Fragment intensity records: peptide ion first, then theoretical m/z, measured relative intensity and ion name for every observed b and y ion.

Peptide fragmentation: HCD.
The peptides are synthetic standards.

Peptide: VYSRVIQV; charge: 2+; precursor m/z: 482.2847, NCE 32
(118.09 0.15) (y1)
(246.14 0.08) (y2)
(253.64 0.02) (b4++)
(263.14 0.09) (b2)
(303.17 0.03) (b5++)
(359.23 0.02) (y3)
(359.72 0.01) (b6++)
(423.75 0.01) (b7++)
(506.27 0.19) (b4)
(605.34 0.25) (b5)
(614.40 0.04) (y5)
(701.43 1.00) (y6)
(718.42 0.47) (b6)
(846.48 0.28) (b7)
(864.49 0.57) (y7)

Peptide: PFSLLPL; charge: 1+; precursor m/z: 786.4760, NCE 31
(229.15 0.24) (y2)
(245.13 0.21) (b2)
(332.16 0.65) (b3)
(342.24 0.14) (y3)
(445.24 1.00) (b4)
(558.33 0.27) (b5)

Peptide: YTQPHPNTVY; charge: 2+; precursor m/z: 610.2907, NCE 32
(182.08 1.00) (y1)
(265.12 0.38) (b2)
(281.15 0.18) (y2)
(393.18 0.09) (b3)
(470.22 0.12) (b8++)
(593.29 0.51) (y5)
(627.29 0.32) (b5)
(730.35 0.20) (y6)
(827.40 0.46) (y7)
(838.38 0.13) (b7)
(939.43 0.77) (b8)
(955.46 0.08) (y8)
(1038.50 0.19) (b9)
(1056.51 0.13) (y9)

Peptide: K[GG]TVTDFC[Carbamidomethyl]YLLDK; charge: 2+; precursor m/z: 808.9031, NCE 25
(147.11 0.12) (y1)
(262.14 0.31) (y2)
(344.19 0.35) (b2)
(375.22 0.23) (y3)
(443.26 0.53) (b3)
(488.31 0.15) (y4)
(544.31 0.15) (b4)
(565.25 0.02) (b8++)
(651.37 0.11) (y5)
(659.34 0.18) (b5)
(806.40 0.10) (b6)
(811.40 0.16) (y6)
(958.47 0.28) (y7)
(966.43 0.09) (b7)
(1073.50 0.36) (y8)
(1129.50 0.13) (b8)
(1174.54 1.00) (y9)
(1242.58 0.22) (b9)
(1273.61 0.96) (y10)
(1355.67 0.17) (b10)
(1374.66 0.31) (y11)
(1470.69 0.09) (b11)

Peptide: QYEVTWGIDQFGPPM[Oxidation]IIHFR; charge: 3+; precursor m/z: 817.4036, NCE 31
(175.12 0.27) (y1)
(230.13 0.03) (y3++)
(292.13 0.28) (b2)
(322.19 0.34) (y2)
(421.17 0.33) (b3)
(459.25 0.70) (y3)
(465.25 0.14) (y7++)
(513.78 1.00) (y8++)
(520.24 0.07) (b4)
(542.29 0.40) (y9++)
(572.33 0.30) (y4)
(615.83 0.11) (y10++)
(621.29 0.03) (b5)
(679.86 0.08) (y11++)
(685.41 0.15) (y5)
(737.37 0.15) (y12++)
(793.91 0.04) (y13++)
(822.42 0.49) (y14++)
(832.45 0.08) (y6)
(864.39 0.09) (b7)
(915.46 0.25) (y15++)
(929.50 0.41) (y7)
(965.99 0.30) (y16++)
(1015.52 0.09) (y17++)
(1026.56 0.63) (y8)
(1080.04 0.09) (y18++)
(1083.58 0.79) (y9)
(1230.65 0.26) (y10)
(1358.70 0.04) (y11)
(1473.73 0.04) (y12)

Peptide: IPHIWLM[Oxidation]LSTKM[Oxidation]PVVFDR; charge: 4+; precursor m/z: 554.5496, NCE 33
(175.12 0.23) (y1)
(211.14 0.05) (b2)
(219.11 0.02) (y3++)
(268.64 0.02) (y4++)
(290.15 0.04) (y2)
(324.19 0.06) (b5++)
(348.20 0.10) (b3)
(366.71 0.03) (y6++)
(380.73 0.04) (b6++)
(437.21 0.38) (y3)
(454.25 0.11) (b7++)
(461.29 0.07) (b4)
(504.27 0.04) (y8++)
(510.79 0.02) (b8++)
(536.28 1.00) (y4)
(554.30 0.44) (b9++)
(554.79 0.17) (y9++)
(598.31 0.13) (y10++)
(635.35 0.06) (y5)
(647.37 0.22) (b5)
(654.85 0.16) (y11++)
(668.88 0.06) (b11++)
(701.37 0.05) (y17+++)
(728.37 0.06) (y12++)
(732.40 0.44) (y6)
(742.39 0.08) (b12++)
(760.45 0.24) (b6)
(879.44 0.10) (y7)
(907.49 0.14) (b7)
(1007.53 0.02) (y8)
(1020.57 0.03) (b8)
(1107.60 0.02) (b9)
(1108.58 0.02) (y9)
(1208.65 0.03) (b10)
(1336.74 0.08) (b11)

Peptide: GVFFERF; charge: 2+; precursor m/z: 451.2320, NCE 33
(157.10 0.14) (b2)
(166.09 0.50) (y1)
(299.65 0.01) (y4++)
(304.17 0.11) (b3)
(322.19 0.13) (y2)
(368.69 0.02) (b6++)
(373.19 0.03) (y5++)
(451.23 0.70) (b4)
(580.28 0.04) (b5)
(598.30 1.00) (y4)
(745.37 0.88) (y5)

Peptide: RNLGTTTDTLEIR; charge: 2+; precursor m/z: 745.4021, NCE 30
(175.12 0.33) (y1)
(288.20 1.00) (y2)
(631.38 1.00) (y5)
(859.43 1.00) (b8)
(1202.60 1.00) (b11)

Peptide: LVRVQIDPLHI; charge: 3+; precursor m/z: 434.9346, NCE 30
(132.10 0.07) (y1)
(213.16 0.08) (b2)
(240.15 0.17) (y4++)
(269.16 1.00) (y2)
(297.67 0.05) (y5++)
(298.70 0.19) (b5++)
(355.24 0.04) (b6++)
(369.26 0.18) (b3)
(382.24 0.11) (y3)
(412.75 0.05) (b7++)
(461.28 0.06) (b8++)
(468.33 0.13) (b4)
(479.30 0.57) (y4)
(545.82 0.25) (y9++)
(594.32 0.23) (y5)
(595.36 0.41) (y10++)
(596.39 0.64) (b5)
(707.41 0.09) (y6)
(709.47 0.04) (b6)
(824.50 0.09) (b7)
(921.55 0.23) (b8)

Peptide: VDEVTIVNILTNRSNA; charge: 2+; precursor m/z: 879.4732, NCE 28
(204.10 0.03) (y2)
(215.10 0.25) (b2)
(291.13 0.04) (y3)
(344.15 0.90) (b3)
(443.21 0.26) (b4)
(447.23 0.14) (y4)
(544.26 0.27) (b5)
(561.27 0.24) (y5)
(657.35 0.33) (b6)
(662.32 0.60) (y6)
(734.41 0.02) (b13++)
(756.41 0.11) (b7)
(775.41 0.69) (y7)
(870.46 0.10) (b8)
(888.49 0.23) (y8)
(983.54 0.16) (b9)
(1002.53 0.94) (y9)
(1096.62 0.03) (b10)
(1101.60 1.00) (y10)
(1197.67 0.04) (b11)
(1214.69 0.33) (y11)
(1315.73 0.50) (y12)
(1414.80 0.06) (y13)
(1467.82 0.04) (b13)
(1554.85 0.02) (b14)

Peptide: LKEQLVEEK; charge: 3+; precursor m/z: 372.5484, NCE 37
(147.11 1.00) (y1)
(242.19 0.32) (b2)
(252.64 0.01) (y4++)
(276.16 0.65) (y2)
(371.23 0.17) (b3)
(405.20 0.32) (y3)
(499.29 0.19) (b4)
(501.78 0.01) (y8++)
(504.27 0.43) (y4)
(612.37 0.03) (b5)
(617.35 0.07) (y5)
(745.41 0.03) (y6)
(874.45 0.04) (y7)

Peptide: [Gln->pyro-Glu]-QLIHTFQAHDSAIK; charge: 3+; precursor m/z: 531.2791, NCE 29
(147.11 0.76) (y1)
(225.12 0.04) (b2)
(260.20 0.09) (y2)
(335.68 0.36) (y6++)
(371.20 0.11) (y7++)
(418.27 0.19) (y4)
(426.22 0.08) (b7++)
(475.27 0.30) (b4)
(508.76 0.27) (y9++)
(530.27 0.15) (b9++)
(533.29 0.38) (y5)
(559.29 0.72) (y10++)
(576.31 0.17) (b5)
(587.79 0.37) (b10++)
(627.81 0.66) (y11++)
(631.30 0.57) (b11++)
(666.82 1.00) (b12++)
(670.35 0.36) (y6)
(684.36 0.08) (y12++)
(723.38 0.44) (b6)
(741.39 0.30) (y7)
(851.44 0.27) (b7)
(869.45 0.08) (y8)
(922.48 0.20) (b8)
(1016.52 0.05) (y9)

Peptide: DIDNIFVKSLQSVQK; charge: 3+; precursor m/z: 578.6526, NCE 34
(147.11 0.30) (y1)
(229.12 0.44) (b2)
(275.17 0.27) (y2)
(344.15 0.11) (b3)
(374.24 0.10) (y3)
(458.19 0.11) (b4)
(459.27 0.27) (y8++)
(461.27 0.25) (y4)
(508.81 0.12) (y9++)
(571.27 0.06) (b5)
(582.34 0.40) (y10++)
(589.33 0.19) (y5)
(638.88 0.11) (y11++)
(695.91 0.18) (y12++)
(702.41 0.15) (y6)
(718.34 0.02) (b6)
(753.42 1.00) (y13++)
(789.45 0.68) (y7)
(917.54 0.66) (y8)
(1016.61 0.30) (y9)
(1163.68 0.29) (y10)
(1276.76 0.02) (y11)